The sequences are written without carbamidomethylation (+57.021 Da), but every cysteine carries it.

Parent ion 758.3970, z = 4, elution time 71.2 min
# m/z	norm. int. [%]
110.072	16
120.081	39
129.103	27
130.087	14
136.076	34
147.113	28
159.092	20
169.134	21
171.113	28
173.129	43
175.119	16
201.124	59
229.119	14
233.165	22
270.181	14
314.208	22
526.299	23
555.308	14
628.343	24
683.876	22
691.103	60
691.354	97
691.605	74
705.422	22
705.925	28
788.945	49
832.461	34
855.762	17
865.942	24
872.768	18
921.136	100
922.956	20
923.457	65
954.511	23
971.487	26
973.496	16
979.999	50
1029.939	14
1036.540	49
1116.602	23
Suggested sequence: LGVPVNDKDDAGWSPLHIAASAGRDEIVK (probable, 90%)
Chemical formula: C133H212N38O43; Theoretical neutral mass: 3029.5570 Da; Backbone bonds with an ion: 8 of 28; Protein: 26S proteasome non-ATPase regulatory subunit 10 (PSMD10, O75832); Position in protein: 62-90; Taxon: Homo sapiens; Residues the ladder does not order: L1-G2, P4-V5, N6-W13, P15-L16, H17-I18, A19-V28
Fragment annotation: y1 = 147.113, y11 = 1116.602, y13²⁺ = 683.876, y15²⁺ = 788.945, y15³⁺ = 526.299, y16²⁺ = 832.461, y16³⁺ = 555.308, y24³⁺ = 855.762, y26³⁺ = 921.136, y26⁴⁺ = 691.103, b2 = 171.113, b3 = 270.181, y1-H2O = 129.103, y1-NH3 = 130.087, imm(H) = 110.072, imm(W) = 159.092, y26⁴⁺ isotope = 691.354, y26⁴⁺ 2nd isotope = 691.605

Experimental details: The sample under study is from Homo sapiens. The sample: material: kidney tissue; method: LC-MS/MS, Q Exactive HF. Precursor fragmentation: HCD.